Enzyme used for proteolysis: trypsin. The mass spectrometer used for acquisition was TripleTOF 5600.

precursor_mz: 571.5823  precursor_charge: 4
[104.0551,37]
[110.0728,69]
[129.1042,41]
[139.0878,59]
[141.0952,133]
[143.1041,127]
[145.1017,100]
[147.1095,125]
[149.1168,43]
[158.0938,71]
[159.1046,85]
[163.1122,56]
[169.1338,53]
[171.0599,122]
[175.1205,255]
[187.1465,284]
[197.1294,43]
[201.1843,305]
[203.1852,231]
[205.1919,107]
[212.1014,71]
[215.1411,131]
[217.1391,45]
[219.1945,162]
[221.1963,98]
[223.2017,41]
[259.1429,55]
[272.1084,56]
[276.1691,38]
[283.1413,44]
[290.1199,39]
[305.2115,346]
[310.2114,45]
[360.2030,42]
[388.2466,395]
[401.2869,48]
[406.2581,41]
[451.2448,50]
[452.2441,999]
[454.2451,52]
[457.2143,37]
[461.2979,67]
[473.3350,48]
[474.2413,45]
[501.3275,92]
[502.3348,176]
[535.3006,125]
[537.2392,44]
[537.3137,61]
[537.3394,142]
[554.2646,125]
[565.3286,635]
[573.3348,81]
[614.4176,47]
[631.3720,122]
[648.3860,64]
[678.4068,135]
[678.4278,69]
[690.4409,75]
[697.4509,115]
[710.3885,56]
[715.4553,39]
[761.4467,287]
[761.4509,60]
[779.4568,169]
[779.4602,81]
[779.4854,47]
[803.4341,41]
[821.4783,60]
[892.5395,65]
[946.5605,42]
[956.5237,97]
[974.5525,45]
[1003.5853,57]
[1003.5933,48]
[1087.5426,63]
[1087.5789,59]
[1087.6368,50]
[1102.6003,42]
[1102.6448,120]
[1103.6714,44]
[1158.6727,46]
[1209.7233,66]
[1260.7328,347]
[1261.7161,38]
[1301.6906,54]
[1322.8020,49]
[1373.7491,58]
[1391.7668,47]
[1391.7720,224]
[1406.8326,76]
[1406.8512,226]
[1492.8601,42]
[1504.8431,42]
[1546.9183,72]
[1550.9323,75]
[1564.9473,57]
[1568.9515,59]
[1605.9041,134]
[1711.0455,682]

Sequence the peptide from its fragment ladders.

Precursor at m/z 571.5823 and 4+, hence neutral mass 2282.300 Da.

We read the y series from the C-terminus, starting from water plus a proton (19.018):
y1 175.1205: +156.1027 = R
y3 360.2030: +185.0825 = tentatively A + N, or G + Q, order unknown
y4 474.2413: +114.0383 = N
y6 1003.5933: +529.3520 = tentatively K(+304.21) + P, order unknown
y7 1102.6448: +99.0515 = V
y9 1260.7328: +158.0880 = tentatively A + S, or G + T, order unknown
y10 1391.7720: +131.0392 = M
y11 1504.8431: +113.0711 = L/I
y12 1605.9041: +101.0610 = T
Interval from the last y ion to the full peptide (MH+): 677.40 = an unresolved gap

The b series is read from the N-terminus and starts from a proton (1.007):
b1 452.2441: +451.2368 = M(+15.99) with the terminal +304.21
b2 565.3286: +113.0845 = L/I
b3 678.4068: +113.0782 = L/I
b4 779.4602: +101.0534 = T
b5 892.5395: +113.0793 = L/I

These steps get as far as [iTRAQ8plex]-M[Oxidation]LLTLM{158.0880}V{529.3520}N{185.0825}R, leaving the gaps open. L is written for L/I.

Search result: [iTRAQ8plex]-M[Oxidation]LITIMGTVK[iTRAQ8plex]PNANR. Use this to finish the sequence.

158.0880 Da is GT, whose residues add up to 158.069.
529.3520 Da is K[iTRAQ8plex]P, whose residues add up to 529.353.
185.0825 Da is AN, whose residues add up to 185.080.
Its calculated mass is 2282.306 Da, and the precursor gives 2282.300.

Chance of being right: 99%
Annotation: y1 at 175.1205 | y3 at 360.2030 | y4 at 474.2413 | y6 at 1003.5933 | y7 at 1102.6448 | y9 at 1260.7328 | y10 at 1391.7720 | y11 at 1504.8431 | y12 at 1605.9041 | b1 at 452.2441 | b2 at 565.3286 | b3 at 678.4068 | b4 at 779.4602 | b5 at 892.5395 | y1-NH3 at 158.0938 | y4-NH3 at 457.2143 | y5-NH3 at 554.2646 | y10-H2O at 1373.7491 | b3-CH4SO at 614.4176 | b4-H2O at 761.4509 | a2 at 537.3394 | internal PNA at 283.1413 | internal GTVK[iTRAQ8plex] at 690.4409 | Imm-M at 104.0551 | whole tag at 305.2115
Likely interfering peptide: [iTRAQ8plex]-TELK[iTRAQ8plex]ELLTR, charge 3, m/z 571.02; its peaks: y4 at 502.3348 | b2 at 535.3006 | y5 at 631.3720 | b3 at 648.3860 | b5 at 1209.7233 | b6 at 1322.8020